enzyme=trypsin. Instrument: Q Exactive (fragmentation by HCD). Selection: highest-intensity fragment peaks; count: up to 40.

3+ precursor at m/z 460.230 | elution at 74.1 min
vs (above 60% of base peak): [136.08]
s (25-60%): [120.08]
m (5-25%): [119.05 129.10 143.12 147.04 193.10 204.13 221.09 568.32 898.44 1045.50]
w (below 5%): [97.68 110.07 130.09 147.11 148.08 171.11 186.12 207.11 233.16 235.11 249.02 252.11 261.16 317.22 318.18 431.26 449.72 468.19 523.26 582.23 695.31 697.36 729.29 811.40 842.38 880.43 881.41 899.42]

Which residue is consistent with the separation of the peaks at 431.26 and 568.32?
Observed difference: 137.06. Matching residue: histidine (H). Residue mass: 137.06.

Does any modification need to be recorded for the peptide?
None to report.

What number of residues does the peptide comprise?
It contains 12 residues.

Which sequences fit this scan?
1. YGIFSNEHNIGK (confidence 99%)

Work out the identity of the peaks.
147.11: y1
204.13: y2
317.22: y3
431.26: y4
568.32: y5
697.36: y6
811.40: y7
898.44: y8
449.72: y8²⁺
1045.50: y9
523.26: y9²⁺
221.09: b2
129.10: y1-H2O
130.09: y1-NH3
186.12: y2-H2O
880.43: y8-H2O
881.41: y8-NH3
193.10: a2
143.12: internal GI-CO
171.11: internal GI
207.11: internal FS-CO
233.16: internal IF-CO
235.11: internal FS
252.11: internal HN
261.16: internal IF
318.18: internal GIF
468.19: internal SNEH
110.07: immonium H
120.08: immonium F
136.08: immonium Y

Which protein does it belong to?
Uncharacterized protein (LtaPh_1612200, A0A640KCQ4, Leishmania tarentolae), residues 82 to 93.

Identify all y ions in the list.
y1, y2, y3, y4, y5, y6, y7, y8 and y9.

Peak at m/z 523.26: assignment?
The signal at m/z 523.26 corresponds to y9²⁺, namely the last 9 residues (FSNEHNIGK), charge 2+.